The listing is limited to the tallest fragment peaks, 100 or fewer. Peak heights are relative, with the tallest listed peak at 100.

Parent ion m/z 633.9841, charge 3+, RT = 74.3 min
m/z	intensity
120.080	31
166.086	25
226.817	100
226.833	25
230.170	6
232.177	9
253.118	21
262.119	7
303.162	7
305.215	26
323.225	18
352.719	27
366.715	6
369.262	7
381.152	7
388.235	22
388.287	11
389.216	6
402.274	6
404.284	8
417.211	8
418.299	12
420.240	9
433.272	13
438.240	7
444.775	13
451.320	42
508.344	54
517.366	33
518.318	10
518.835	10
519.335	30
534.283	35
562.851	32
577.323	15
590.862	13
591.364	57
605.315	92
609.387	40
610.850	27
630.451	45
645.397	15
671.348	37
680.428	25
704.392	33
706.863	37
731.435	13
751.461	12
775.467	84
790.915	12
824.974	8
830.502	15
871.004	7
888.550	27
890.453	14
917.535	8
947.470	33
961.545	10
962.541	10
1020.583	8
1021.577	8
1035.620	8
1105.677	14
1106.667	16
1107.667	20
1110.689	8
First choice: [TMTpro]-DNAVADGPYVGVNASF
Confidence: confident
Modified residues: a TMTpro tag on the N-terminus | Elemental formula: C78[13C]7H127N19[15N]2O28 | Calculated mass: 1898.9335 Da | Mass error: -1.6 ppm | Explained intensity: 24% | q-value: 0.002 | Neutral mass: 1898.930 Da
Annotation: 605.315 = b3; 534.283 = b2; 947.470 = b7; 704.392 = b4; 120.080 = F immonium; 305.215 = tag ion; 166.086 = y1; 253.118 = y2; 577.323 = a3; 890.453 = b6; 420.240 = b1; 417.211 = internal GPYV

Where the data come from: Digestion was done with trypsin. Analysis was carried out on Orbitrap Fusion Lumos.